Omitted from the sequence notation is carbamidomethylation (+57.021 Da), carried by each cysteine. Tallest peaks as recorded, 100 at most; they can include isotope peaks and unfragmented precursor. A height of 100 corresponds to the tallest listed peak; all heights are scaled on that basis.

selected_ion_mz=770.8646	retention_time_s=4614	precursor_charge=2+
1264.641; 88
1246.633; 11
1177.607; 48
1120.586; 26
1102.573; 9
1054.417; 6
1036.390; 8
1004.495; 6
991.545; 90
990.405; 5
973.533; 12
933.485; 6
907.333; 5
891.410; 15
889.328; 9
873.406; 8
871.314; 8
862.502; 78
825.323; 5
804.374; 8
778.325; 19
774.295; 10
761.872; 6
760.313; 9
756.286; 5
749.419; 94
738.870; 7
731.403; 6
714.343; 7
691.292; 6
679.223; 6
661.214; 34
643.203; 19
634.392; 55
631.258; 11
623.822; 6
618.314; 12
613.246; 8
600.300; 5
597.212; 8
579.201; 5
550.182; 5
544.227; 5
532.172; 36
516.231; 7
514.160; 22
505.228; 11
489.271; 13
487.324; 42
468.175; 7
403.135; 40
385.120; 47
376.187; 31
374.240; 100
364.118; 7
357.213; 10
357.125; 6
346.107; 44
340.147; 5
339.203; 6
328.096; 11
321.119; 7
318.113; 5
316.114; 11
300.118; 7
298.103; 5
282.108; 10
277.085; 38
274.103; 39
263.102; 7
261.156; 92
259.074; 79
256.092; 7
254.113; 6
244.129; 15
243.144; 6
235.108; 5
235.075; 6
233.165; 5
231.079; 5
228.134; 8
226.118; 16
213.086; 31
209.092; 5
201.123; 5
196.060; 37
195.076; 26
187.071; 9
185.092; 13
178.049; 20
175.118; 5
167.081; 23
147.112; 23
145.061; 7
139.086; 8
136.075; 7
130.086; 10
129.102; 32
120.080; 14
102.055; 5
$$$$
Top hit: EM[+15.9949]SGEEIDFILNK
How sure: 99%
Modifications: oxidation on M2 | Elemental formula: C66H105N15O25S | Precursor error: +1.3 ppm | Matched intensity: 71% | Backbone bonds with an ion: 11 of 12 | Stretches of unproven order: E1-M2
What each peak is: a1 (102.06), imm F (120.08), y1-H2O (129.10), y1-NH3 (130.09), internal SG (145.06), y1 (147.11), internal GE (187.07), b2-CH4SO (213.09), internal LN (228.13), internal M[+15.9949]S (235.08), internal DF-CO (235.11), y2-H2O (243.14), y2-NH3 (244.13), internal SGE-H2O (256.09), b2-H2O (259.07), y2 (261.16), internal DF (263.10), internal SGE (274.10), b2 (277.09), internal GEE-H2O (298.10), b3-CH4SO (300.12), internal GEE (316.11), b3-H2O (346.11), y3-NH3 (357.21), b3 (364.12), y3 (374.24), internal IDF (376.19), y4 (487.32), internal IDFI (489.27), internal EIDF (505.23), b5-H2O (532.17), b5 (550.18), y11-H2O++ (623.82), y5 (634.39), b6-H2O (661.21), b6 (679.22), y6-H2O (731.40), y6 (749.42), b7-H2O (774.30), y7 (862.50), b8-H2O (889.33), b8 (907.33), y8-H2O (973.53), b9-CH4SO (990.41), y8 (991.55), b9-H2O (1036.39), y9-H2O (1102.57), y9 (1120.59), y10 (1177.61), y11-H2O (1246.63), y11 (1264.64)

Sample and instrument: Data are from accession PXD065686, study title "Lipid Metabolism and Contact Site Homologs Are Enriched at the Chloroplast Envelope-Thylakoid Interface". The material is from Lathyrus oleraceus. Pea chloroplasts were lysed, and membranes were separated on discontinuous then continuous sucrose gradients. Fractions were TCA-precipitated, gel-loaded and digested in-gel with trypsin. Peptides were run by nano-LC-MS/MS on a CSH C18 column with an Orbitrap Eclipse and searched with Mascot. The sample: material: chloroplast membrane fraction; extract: sucrose gradient membrane fraction, in-gel tryptic digest. enzyme=trypsin. Spectrometer: Orbitrap Eclipse.